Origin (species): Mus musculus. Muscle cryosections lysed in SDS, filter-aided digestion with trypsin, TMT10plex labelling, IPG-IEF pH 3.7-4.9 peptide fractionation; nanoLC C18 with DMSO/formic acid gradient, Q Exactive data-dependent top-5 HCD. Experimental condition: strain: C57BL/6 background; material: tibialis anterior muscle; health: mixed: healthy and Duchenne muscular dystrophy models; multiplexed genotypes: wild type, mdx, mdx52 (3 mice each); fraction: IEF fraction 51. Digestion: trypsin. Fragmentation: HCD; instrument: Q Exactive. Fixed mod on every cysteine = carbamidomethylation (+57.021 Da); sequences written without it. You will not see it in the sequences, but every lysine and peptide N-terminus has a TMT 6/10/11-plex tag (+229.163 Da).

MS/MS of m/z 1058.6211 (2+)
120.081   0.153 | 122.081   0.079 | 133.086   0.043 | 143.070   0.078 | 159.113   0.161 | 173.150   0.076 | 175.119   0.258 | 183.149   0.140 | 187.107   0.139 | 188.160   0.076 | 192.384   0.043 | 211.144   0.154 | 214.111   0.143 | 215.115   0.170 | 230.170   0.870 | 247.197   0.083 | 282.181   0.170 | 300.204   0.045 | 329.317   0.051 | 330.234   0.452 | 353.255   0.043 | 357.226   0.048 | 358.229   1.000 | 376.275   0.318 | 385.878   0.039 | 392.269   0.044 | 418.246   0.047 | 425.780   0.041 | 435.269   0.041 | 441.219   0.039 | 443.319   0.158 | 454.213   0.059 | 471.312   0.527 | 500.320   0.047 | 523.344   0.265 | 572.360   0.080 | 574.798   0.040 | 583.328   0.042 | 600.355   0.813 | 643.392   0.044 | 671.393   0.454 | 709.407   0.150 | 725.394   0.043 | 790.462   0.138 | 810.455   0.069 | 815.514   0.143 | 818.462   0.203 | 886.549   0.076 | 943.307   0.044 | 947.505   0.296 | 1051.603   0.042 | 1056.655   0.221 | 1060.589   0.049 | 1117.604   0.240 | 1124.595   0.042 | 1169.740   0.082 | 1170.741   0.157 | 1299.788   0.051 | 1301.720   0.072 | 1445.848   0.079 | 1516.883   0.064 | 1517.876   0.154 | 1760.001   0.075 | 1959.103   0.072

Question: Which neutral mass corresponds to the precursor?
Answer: 2115.228 Da = 2 × (m/z − 1.00728).

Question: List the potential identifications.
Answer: QLEAFELGLAPIAVFLR (99%)

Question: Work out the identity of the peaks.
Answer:
b1	358.23
tag ion	230.17
b3	600.36
b2	471.31
b4	671.39
a1	330.23
b6	947.51
y1	175.12
b8	1117.60
y10	1056.66
b5	818.46
int(LAP)	282.18
a2	443.32
int(PI)	211.14
Imm-F	120.08
y7	815.51
int(PI-CO)	183.15
a5	790.46
y11	1169.74
a3	572.36
y13	1445.85
y8	886.55
b10	1301.72
y14	1516.88
b7	1060.59
y3-NH3	418.25
y9²⁺	500.32
a4	643.39
b3-NH3	583.33
y3	435.27

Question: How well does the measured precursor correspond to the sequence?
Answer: Calculated m/z 1058.6220 implies an error of -0.9 ppm.